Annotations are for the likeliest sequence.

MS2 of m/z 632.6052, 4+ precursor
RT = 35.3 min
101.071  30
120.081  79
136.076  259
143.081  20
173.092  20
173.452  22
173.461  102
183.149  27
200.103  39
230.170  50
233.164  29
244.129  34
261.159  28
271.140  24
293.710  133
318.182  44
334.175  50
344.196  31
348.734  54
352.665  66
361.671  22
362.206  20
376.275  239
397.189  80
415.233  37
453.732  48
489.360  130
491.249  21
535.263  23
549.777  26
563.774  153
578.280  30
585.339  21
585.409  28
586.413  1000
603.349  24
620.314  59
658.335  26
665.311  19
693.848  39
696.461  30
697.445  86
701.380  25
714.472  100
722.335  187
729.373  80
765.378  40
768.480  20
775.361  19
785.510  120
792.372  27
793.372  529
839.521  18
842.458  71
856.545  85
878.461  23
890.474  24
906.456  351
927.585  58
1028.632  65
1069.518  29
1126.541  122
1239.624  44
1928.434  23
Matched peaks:
m/z 376.28: y1
m/z 489.36: y2
m/z 586.41: y3
m/z 293.71: y3^2
m/z 714.47: y4
m/z 785.51: y5
m/z 856.55: y6
m/z 927.59: y7
m/z 1028.63: y8
m/z 491.25: b3
m/z 578.28: b4
m/z 665.31: b5
m/z 722.34: b6
m/z 793.37: b7
m/z 906.46: b8
m/z 1069.52: b9
m/z 1126.54: b10
m/z 1239.62: b11
m/z 696.46: y4-H2O
m/z 697.45: y4-NH3
m/z 768.48: y5-NH3
m/z 839.52: y6-NH3
m/z 658.34: b6-CH4SO
m/z 729.37: b7-CH4SO
m/z 775.36: b7-H2O
m/z 842.46: b8-CH4SO
m/z 765.38: a7
m/z 878.46: a8
m/z 143.08: int. AA
m/z 173.09: int. TA
m/z 200.10: int. AQ
m/z 233.16: int. LF-CO
m/z 244.13: int. TAA
m/z 261.16: int. LF
m/z 271.14: int. AAQ
m/z 318.18: int. GLF
m/z 334.18: int. LYG
m/z 344.20: int. FLT-H2O
m/z 362.21: int. FLT
m/z 101.07: immonium Q
m/z 120.08: immonium F
m/z 136.08: immonium Y
m/z 230.17: whole tag
Best hit: [+229.1629]-M[+15.9949]GGSSGALYGLFLTAAAQPLK[+229.1629] (99%)
Theoretical neutral mass: 2526.3922 Da
Mass error: -0.2 ppm
Cleavages seen: 17 of 20
Source protein: Triokinase/FMN cyclase (TKFC, Q3LXA3)
Residues: 443-463
Order not fixed by the main ion series: M1-G3, F12-L13

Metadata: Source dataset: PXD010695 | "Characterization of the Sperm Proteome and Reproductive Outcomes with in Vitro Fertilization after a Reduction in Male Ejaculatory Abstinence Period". The specimen is from Homo sapiens. Sperm proteins digested with trypsin; label-free LC-MS/MS proteomics and analysis of lysine modifications (trimethyl, butyryl, propionyl, malonyl). Sample details: material: sperm from semen; clinical group: normal. The sample was digested using trypsin. Fragmentation was carried out by HCD, with Orbitrap Fusion as the instrument.